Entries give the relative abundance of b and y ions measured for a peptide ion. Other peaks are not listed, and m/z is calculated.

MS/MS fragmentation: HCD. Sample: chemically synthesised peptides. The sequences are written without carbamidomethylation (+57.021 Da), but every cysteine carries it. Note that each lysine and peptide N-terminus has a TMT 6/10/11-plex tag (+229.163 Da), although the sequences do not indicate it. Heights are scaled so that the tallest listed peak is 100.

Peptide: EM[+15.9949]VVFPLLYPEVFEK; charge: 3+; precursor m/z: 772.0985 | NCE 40
359.21: 10 (b(1))
376.28: 67 (y(1))
489.28: 6 (y(6) 2+)
505.32: 42 (y(2))
506.25: 24 (b(2))
605.32: 47 (b(3))
652.39: 73 (y(3))
704.39: 86 (b(4))
751.46: 37 (y(4))
851.45: 100 (b(5))
880.50: 18 (y(5))
948.51: 4 (b(6))
977.55: 48 (y(6))
978.54: 21 (y(14) 2+)
1061.59: 24 (b(7))
1140.61: 6 (y(7))
1174.67: 6 (b(8))
1253.70: 3 (y(8))

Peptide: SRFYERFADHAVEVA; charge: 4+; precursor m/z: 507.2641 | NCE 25
189.12: 6 (y(2))
467.91: 4 (b(9) 3+)
513.59: 7 (b(10) 3+)
537.27: 24 (b(11) 3+)
570.30: 19 (b(12) 3+)
608.33: 1 (b(7) 2+)
613.31: 100 (b(13) 3+)
646.33: 10 (b(14) 3+)
701.36: 4 (b(9) 2+)
805.41: 1 (b(11) 2+)
919.46: 2 (b(13) 2+)

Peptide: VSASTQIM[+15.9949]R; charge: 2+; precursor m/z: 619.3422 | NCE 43
175.12: 100 (y(1))
322.15: 1 (y(2))
329.24: 60 (b(1))
416.27: 30 (b(2))
487.31: 33 (b(3))
574.34: 38 (b(4))
675.39: 30 (b(5))
803.45: 52 (b(6))
909.45: 1 (y(8))
916.53: 11 (b(7))

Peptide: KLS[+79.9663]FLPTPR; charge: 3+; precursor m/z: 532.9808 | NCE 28
175.12: 28 (y(1))
272.17: 24 (y(2))
294.22: 33 (b(1) 2+)
350.76: 56 (b(2) 2+)
434.26: 18 (b(3) 2+)
470.27: 100 (y(4))
507.79: 10 (b(4) 2+)
564.34: 97 (b(5) 2+)
583.36: 17 (y(5))
663.39: 20 (b(7) 2+)
711.91: 9 (b(8) 2+)
730.42: 48 (y(6))